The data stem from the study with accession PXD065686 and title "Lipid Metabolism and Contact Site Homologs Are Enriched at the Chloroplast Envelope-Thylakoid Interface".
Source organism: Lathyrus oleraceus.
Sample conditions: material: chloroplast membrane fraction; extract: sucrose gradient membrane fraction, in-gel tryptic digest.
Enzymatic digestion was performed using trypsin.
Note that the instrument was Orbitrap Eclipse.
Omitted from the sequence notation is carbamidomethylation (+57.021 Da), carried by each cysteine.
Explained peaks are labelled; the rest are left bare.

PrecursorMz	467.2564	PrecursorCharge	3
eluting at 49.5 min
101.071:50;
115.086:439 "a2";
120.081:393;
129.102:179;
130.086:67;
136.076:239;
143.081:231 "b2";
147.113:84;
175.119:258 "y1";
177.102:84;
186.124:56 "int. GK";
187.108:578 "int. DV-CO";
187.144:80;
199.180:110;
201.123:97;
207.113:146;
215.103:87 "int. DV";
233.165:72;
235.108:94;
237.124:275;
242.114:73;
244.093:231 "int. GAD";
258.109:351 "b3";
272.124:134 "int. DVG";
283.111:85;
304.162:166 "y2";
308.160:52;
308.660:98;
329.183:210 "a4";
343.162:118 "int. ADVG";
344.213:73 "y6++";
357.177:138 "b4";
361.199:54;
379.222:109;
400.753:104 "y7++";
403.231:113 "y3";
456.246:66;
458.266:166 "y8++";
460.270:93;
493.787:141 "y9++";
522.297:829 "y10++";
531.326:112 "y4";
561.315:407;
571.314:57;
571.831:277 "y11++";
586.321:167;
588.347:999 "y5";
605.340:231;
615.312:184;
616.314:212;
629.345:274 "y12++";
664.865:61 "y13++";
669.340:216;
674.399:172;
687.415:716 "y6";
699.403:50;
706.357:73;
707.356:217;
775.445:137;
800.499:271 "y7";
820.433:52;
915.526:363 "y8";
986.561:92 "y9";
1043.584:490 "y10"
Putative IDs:
#1 AADVGADLVGKVER	99%
Calculated monoisotopic mass: 1398.7467 Da
Share of listed intensity explained: 63%
Protein: H(+)-exporting diphosphatase (KIW84_041225, A0A9D4X9E0)
Taxon: Pisum sativum